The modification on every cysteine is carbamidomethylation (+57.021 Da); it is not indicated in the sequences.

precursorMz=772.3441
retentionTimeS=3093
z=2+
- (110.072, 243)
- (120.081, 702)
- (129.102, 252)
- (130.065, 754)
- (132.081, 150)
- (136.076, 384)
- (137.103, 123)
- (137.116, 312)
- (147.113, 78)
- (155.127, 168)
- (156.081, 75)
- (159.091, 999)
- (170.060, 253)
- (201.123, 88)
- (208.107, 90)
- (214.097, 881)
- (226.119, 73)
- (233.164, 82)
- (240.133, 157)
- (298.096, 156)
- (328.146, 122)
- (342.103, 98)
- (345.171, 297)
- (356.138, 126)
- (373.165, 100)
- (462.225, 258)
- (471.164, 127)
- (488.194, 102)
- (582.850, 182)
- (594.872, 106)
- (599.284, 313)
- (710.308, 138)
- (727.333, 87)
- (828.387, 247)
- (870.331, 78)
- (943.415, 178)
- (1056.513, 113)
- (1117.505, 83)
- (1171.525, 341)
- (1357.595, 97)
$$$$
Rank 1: WWDLDTQHCFK[+8.0142], 99%
PTMs: a heavy SILAC label on K11
Elemental formula: C65[13C]6H94N16[15N]2O19S
Monoisotopic mass: 1542.6805 Da
Intensity explained: 53%
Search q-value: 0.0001
Protein: WD repeat-containing protein 3 (WDR3, Q9UNX4)
Taxon: Homo sapiens
Precursor neutral mass: 1542.674 Da
Peak identities: imm. H at 110.072, imm. F at 120.081, y1-18 at 137.116, y1 at 155.127, imm. W at 159.091, int. HC at 298.096, a2 at 345.171, b2 at 373.165, y3 at 462.225, b3 at 488.194, y4 at 599.284, y5-17 at 710.308, y5 at 727.333, y6 at 828.387, y7 at 943.415, y8 at 1056.513, y9 at 1171.525, y10 at 1357.595

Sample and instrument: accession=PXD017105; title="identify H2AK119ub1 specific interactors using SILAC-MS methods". Organism: Homo sapiens. Sample conditions: strain: HEK293T; material: nuclear extract pull-down; extract: mononucleosome pull-down, in-gel digest; bait: H2AK119ub1 mononucleosome and unmodified H2A mononucleosome mixed. Proteins were digested with trypsin. MS/MS on Q Exactive, fragmentation by HCD.